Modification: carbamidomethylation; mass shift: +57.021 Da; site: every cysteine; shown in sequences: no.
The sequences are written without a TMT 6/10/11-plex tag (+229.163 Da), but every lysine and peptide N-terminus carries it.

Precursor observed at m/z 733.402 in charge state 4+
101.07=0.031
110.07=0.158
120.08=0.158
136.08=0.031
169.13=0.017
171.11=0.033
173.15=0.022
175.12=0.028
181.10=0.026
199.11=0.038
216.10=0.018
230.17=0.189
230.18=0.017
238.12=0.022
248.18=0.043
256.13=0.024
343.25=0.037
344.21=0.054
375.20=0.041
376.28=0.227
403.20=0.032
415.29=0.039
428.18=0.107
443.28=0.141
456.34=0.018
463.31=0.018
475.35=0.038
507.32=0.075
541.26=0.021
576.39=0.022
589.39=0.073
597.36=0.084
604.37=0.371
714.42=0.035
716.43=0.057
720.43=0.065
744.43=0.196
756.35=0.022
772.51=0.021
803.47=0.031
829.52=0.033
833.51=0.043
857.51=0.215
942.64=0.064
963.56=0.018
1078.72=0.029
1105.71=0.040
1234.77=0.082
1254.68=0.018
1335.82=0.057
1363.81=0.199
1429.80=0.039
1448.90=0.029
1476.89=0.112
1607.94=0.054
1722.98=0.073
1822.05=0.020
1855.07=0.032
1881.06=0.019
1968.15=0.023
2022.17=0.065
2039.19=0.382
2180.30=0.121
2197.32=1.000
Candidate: NVPGFLPTNDLSQPTGFLAQPMK, 90%
Modified residues: only the fixed ones
Elemental formula: C128[13C]8H214N30[15N]2O37S
Calculated mass: 2929.5777 Da
Matched intensity: 39%
Source protein: CCR4-NOT transcription complex subunit 1 (CNOT1, A5YKK6)
Location: 1578-1600
Organism: Homo sapiens
Neutral mass: 2929.579 Da
Peak assignments: y1 at 376.28; y2 at 507.32; y3 at 604.37; y5 at 803.47; b1 at 344.21; b2 at 443.28; b4 at 597.36; b5 at 744.43; b6 at 857.51; y4-18 at 714.42; a2 at 415.29; a5 at 716.43; a6 at 829.52; int(PTG-18) at 238.12; int(PTG) at 256.13; int(PTGF) at 403.20; int(PTND) at 428.18; int(PTNDL) at 541.26; immonium Q at 101.07; immonium F at 120.08; whole tag at 230.17

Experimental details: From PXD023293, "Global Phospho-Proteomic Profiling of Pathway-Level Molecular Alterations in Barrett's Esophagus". The sample originates from Homo sapiens. Sample conditions: material: esophageal biopsy; multiplexed: Barrett's esophagus, paired adjacent normal and non-Barrett's control biopsies. The peptides result from digestion with trypsin. Acquired on Q Exactive HF-X. Peaks come from MaxQuant's processed lists, in which most multiply charged fragments are given as 1+.